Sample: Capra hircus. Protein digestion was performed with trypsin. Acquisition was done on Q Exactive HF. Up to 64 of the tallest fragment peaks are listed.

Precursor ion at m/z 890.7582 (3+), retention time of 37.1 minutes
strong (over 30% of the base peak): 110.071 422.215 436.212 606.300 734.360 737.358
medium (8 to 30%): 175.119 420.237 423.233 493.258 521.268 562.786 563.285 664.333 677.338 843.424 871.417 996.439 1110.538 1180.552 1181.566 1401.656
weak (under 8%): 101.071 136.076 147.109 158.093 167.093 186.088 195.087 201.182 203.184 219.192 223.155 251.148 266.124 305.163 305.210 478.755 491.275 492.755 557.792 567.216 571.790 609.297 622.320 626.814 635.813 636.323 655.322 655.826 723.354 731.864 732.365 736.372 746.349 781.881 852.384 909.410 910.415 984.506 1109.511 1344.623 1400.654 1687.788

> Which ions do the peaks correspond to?
175.119 = y1 +R; 423.233 = y3 +TF; 609.297 = y5 +GE; 737.358 = y7 +GA; 852.384 = y8 +D; 909.410 = y9 +G; 996.439 = y10 +S; 1109.511 = y11 +L; 1180.552 = y12 +A; 1400.654 = y14 +GY; 420.237 = b1 +[+304.2054]-D; 491.275 = b2 +A; 606.300 = b3 +D; 677.338 = b4 +A; 734.360 = b5 +G; 871.417 = b6 +H; 436.212 = b6 2+; 984.506 = b7 +L; 492.755 = b7 2+; 521.268 = b8 2+ +G; 571.790 = b9 2+ +T; 635.813 = b10 2+ +Q; 664.333 = b11 2+ +G; 158.093 = y1-NH3; 305.163 = y2-NH3; 562.786 = b9-H2O 2+; 626.814 = b10-H2O 2+; 655.322 = b11-H2O 2+; 655.826 = b11-NH3 2+; 843.424 = a6; 167.093 = internal-GH-CO; 186.088 = internal-QG; 195.087 = internal-GH; 223.155 = internal-HL-CO; 251.148 = internal-HL; 266.124 = internal-AGH; 101.071 = immonium Q; 110.071 = immonium H; 136.076 = immonium Y; 305.210 = cleaved tag; 493.258 = b7 2+ isotope; 563.285 = b9-H2O 2+ isotope

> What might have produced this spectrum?
1. [+304.2054]-DADAGHLGTQGYALSGDGAGETFR | 99%

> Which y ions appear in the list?
y1, y3, y5, y7, y8, y9, y10, y11, y12 and y14.